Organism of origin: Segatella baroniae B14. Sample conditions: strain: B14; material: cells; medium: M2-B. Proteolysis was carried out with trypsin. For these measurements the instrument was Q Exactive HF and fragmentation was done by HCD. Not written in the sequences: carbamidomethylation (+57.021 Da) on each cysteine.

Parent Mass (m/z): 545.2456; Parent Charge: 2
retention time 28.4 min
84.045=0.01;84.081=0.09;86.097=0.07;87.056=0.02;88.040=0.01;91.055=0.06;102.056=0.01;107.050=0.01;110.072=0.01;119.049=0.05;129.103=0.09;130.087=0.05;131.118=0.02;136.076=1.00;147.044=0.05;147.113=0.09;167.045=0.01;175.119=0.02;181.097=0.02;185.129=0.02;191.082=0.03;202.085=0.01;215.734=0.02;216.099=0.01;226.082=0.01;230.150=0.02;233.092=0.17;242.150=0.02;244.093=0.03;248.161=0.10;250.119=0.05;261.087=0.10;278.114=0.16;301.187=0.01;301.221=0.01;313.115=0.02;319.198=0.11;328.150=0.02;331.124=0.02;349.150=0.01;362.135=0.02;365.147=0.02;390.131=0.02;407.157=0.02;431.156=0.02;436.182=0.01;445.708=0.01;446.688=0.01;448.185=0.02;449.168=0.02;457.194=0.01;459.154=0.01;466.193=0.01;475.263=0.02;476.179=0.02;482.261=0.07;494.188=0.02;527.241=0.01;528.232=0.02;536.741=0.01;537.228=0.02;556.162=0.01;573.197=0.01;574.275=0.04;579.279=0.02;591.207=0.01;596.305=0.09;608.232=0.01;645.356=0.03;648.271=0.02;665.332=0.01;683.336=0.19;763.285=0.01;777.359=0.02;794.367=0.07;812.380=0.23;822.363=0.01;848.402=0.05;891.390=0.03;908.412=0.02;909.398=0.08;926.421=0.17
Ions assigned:
* 147.113 = y1
* 248.161 = y2
* 319.198 = y3
* 482.261 = y4
* 596.305 = y5
* 683.336 = y6
* 812.380 = y7
* 926.421 = y8
* 278.114 = b2
* 407.157 = b3
* 494.188 = b4
* 608.232 = b5
* 129.103 = y1-H2O
* 130.087 = y1-NH3
* 230.150 = y2-H2O
* 301.187 = y3-H2O
* 579.279 = y5-NH3
* 665.332 = y6-H2O
* 794.367 = y7-H2O
* 908.412 = y8-H2O
* 909.398 = y8-NH3
* 261.087 = b2-NH3
* 390.131 = b3-NH3
* 476.179 = b4-H2O
* 591.207 = b5-NH3
* 250.119 = a2
* 466.193 = a4
* 202.085 = internal SN
* 216.099 = internal NE-CO
* 226.082 = internal NE-H2O
* 244.093 = internal NE
* 313.115 = internal NES-H2O
* 331.124 = internal NES
* 349.150 = internal NYA
* 365.147 = internal SNY
* 436.182 = internal SNYA
* 84.045 = imm E-H2O
* 84.081 = imm K-NH3
* 87.056 = imm N
* 102.056 = imm E
* 136.076 = imm Y
Ranking:
1. YNESNYATK, 0.99
PTMs: none | Explained intensity: 74% | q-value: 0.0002 | Measured neutral mass: 1088.477 Da | Stretches of unproven order: none